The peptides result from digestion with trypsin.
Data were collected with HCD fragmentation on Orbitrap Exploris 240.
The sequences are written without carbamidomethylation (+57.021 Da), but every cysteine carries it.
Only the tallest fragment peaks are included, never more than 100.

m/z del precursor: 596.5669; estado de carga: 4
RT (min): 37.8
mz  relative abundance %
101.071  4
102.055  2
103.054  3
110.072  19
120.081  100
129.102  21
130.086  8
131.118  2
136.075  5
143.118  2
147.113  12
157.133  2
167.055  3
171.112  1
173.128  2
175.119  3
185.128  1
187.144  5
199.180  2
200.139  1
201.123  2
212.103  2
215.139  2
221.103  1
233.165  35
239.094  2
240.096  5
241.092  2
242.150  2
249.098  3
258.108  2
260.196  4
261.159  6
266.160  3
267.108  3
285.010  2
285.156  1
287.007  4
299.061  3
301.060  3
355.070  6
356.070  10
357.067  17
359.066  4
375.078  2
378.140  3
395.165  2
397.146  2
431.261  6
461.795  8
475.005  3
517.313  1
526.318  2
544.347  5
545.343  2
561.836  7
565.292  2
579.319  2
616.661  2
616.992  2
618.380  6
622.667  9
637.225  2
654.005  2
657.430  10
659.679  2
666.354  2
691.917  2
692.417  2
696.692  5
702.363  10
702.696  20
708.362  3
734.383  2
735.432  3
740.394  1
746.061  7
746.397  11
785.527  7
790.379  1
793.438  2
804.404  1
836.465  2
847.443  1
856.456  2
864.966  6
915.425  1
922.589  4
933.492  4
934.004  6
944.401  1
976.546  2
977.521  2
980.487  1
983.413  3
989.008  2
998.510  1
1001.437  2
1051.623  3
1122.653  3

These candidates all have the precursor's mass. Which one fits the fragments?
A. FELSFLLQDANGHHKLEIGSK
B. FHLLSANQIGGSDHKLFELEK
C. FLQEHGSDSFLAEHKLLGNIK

FLQEHGSDSFLAEHKLLGNIK, labeled C. Matched ions (b and y): 3 for A, 5 for B and 24 for C.

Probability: 99%
Assigned peaks: {"y1 +K": 147.113, "y2 +I": 260.196, "y4 +GN": 431.261, "y5 +L": 544.347, "y6 +L": 657.430, "y7 +K": 785.527, "y8 +H": 922.589, "y8++": 461.795, "y9 +E": 1051.623, "y9++": 526.318, "y10 +A": 1122.653, "y10++": 561.836, "y11++ +L": 618.380, "y12++ +F": 691.917, "y13++ +S": 735.432, "y15++ +SD": 836.465, "y16++ +G": 864.966, "y17++ +H": 933.492, "y17+++": 622.667, "y19+++ +QE": 708.362, "y20+++ +L": 746.061, "b2 +FL": 261.159, "b9": 1001.437, "b20+++": 746.397, "y1-H2O": 129.102, "y1-NH3": 130.086, "y9-H2O++": 517.313, "y16-NH3++": 856.456, "y18-H2O++": 989.008, "b9-H2O": 983.413, "a2": 233.165, "LG-CO internal": 143.118, "LA-CO internal": 157.133, "LG internal": 171.112, "LA internal": 185.128, "QE-H2O internal": 240.096, "LQ internal": 242.150, "EH-H2O internal": 249.098, "QE internal": 258.108, "HK internal": 266.160, "EH internal": 267.108, "LGN internal": 285.156, "QEH internal": 395.165, "HGSD internal": 397.146, "imm Q": 101.071, "imm E": 102.055, "imm H": 110.072, "imm F": 120.081, "y12++ iso1": 692.417}